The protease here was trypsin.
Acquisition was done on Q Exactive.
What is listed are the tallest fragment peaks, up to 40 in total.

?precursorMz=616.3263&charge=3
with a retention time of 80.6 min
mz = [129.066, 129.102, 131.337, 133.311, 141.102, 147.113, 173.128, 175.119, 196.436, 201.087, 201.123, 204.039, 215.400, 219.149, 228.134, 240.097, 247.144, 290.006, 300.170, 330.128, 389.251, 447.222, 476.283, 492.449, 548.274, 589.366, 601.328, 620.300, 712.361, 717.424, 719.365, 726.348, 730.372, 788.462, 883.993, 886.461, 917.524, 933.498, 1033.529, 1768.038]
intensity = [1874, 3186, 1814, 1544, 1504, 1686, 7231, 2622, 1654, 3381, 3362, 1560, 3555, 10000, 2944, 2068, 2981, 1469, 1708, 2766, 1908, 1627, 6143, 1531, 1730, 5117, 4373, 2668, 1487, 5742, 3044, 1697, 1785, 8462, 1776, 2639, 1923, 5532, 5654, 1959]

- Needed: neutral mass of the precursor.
  Subtract 1.00728 from the m/z and multiply the result by 3: 1845.957 Da.

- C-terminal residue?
  R = arginine.

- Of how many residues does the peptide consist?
  16 residues long.

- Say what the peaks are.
  175.119 is y1 | 389.251 is y3 | 476.283 is y4 | 589.366 is y5 | 717.424 is y6 | 788.462 is y7 | 247.144 is b2 | 447.222 is b4 | 300.170 is b3-H2O | 219.149 is a2 | 330.128 is int(AEE)

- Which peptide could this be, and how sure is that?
  VFAEEVQQQAQLSTIR
Certainty: very high
Also possible: none

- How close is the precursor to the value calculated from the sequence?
  m/z (calc) = 616.3268; error = -0.8 ppm.

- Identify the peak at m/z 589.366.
  The m/z 589.366 peak is y5, meaning the last 5 residues (LSTIR), charge 1+.

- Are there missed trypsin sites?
  No, none.

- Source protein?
  Eukaryotic translation initiation factor 3 subunit L (EIF3L, A0A671XK34), residues 449 to 464.